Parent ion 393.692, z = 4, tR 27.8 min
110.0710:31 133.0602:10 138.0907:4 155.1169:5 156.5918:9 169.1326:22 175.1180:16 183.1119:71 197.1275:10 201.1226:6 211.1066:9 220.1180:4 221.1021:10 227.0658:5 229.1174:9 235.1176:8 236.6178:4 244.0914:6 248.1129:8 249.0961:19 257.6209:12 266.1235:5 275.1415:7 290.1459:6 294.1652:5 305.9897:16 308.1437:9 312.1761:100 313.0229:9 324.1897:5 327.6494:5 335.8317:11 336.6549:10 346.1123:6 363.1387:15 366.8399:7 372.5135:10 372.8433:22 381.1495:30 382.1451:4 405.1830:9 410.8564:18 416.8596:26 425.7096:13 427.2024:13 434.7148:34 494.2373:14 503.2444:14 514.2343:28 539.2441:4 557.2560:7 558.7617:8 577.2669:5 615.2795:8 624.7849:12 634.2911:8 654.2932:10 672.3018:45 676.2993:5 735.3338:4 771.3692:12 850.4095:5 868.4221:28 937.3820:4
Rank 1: (-17.03)-QVLDQHPVGTSDHR [high]
Theoretical neutral mass: 1570.7488 Da
Bond coverage: 11 of 13
Source protein: MHC class I polypeptide-related sequence A (MICA, Q29983)
Residues: 347-360
Precursor neutral mass: 1570.739 Da
Identified fragments: 175.1180 (y1) | 312.1761 (y2) | 156.5918 (y2^2+) | 427.2024 (y3) | 514.2343 (y4) | 257.6209 (y4^2+) | 615.2795 (y5) | 308.1437 (y5^2+) | 672.3018 (y6) | 336.6549 (y6^2+) | 771.3692 (y7) | 868.4221 (y8) | 434.7148 (y8^2+) | 290.1459 (y8^3+) | 503.2444 (y9^2+) | 335.8317 (y9^3+) | 624.7849 (y11^2+) | 416.8596 (y11^3+) | 211.1066 (b2) | 324.1897 (b3) | 294.1652 (y2-H2O) | 654.2932 (y6-H2O) | 327.6494 (y6-H2O^2+) | 850.4095 (y8-H2O) | 425.7096 (y8-H2O^2+) | 494.2373 (y9-H2O^2+) | 558.7617 (y10-NH3^2+) | 183.1119 (a2) | 169.1326 (PV-CO internal) | 197.1275 (PV internal) | 201.1226 (LD-CO internal) | 229.1174 (LD internal) | 235.1176 (HP internal) | 244.0914 (DQ internal) | 266.1235 (QH internal) | 381.1495 (DQH internal) | 557.2560 (PVGTSD internal) | 110.0710 (Imm-H)

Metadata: Sample species: Homo sapiens. Note that fragmentation was by HCD.